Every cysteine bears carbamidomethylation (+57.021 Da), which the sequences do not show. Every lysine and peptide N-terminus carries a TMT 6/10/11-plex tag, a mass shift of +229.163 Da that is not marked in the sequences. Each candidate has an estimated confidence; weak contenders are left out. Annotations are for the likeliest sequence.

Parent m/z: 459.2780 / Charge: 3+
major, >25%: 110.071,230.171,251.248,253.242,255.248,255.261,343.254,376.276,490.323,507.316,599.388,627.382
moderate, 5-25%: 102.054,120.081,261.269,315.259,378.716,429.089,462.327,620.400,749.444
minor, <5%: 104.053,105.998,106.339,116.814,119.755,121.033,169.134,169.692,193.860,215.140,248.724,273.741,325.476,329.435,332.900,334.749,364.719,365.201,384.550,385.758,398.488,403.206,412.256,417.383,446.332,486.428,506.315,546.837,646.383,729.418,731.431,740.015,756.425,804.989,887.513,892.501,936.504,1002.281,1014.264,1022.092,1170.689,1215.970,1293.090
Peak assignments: y1 +K = 376.276, y2 +M = 507.316, y3 +L = 620.400, y4 +E = 749.444, b1 +I = 343.254, b2 +F = 490.323, b3 +H = 627.382, b4 +E = 756.425, b4^2 = 378.716, y4-18 = 731.431, a1 = 315.259, a2 = 462.327, a3 = 599.388, imm(E) = 102.054, imm(M) = 104.053, imm(H) = 110.071, imm(F) = 120.081, intact tag = 230.171
Rank 1: IFHELMK, probability 0.99
Formula: C59[13C]8H108N12[15N]2O14S
Error: +1.6 ppm
Explained intensity: 67%
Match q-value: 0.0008
Protein match: Epoxide hydrolase (A0A3Q2G855)
Location: 204-210
Taxon: Cyprinodon variegatus
Order not shown by the fragments: none

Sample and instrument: organism=Cyprinodon variegatus. Recorded for this sample: run type: fraction series; material: liver; sex: male; TMT mix: 5 ethinyl estradiol 100 ng/L pools and 5 solvent control (DMSO) pools; time: 7 days exposure. For digestion, trypsin was used. Mass spectrometer used: LTQ Orbitrap Elite.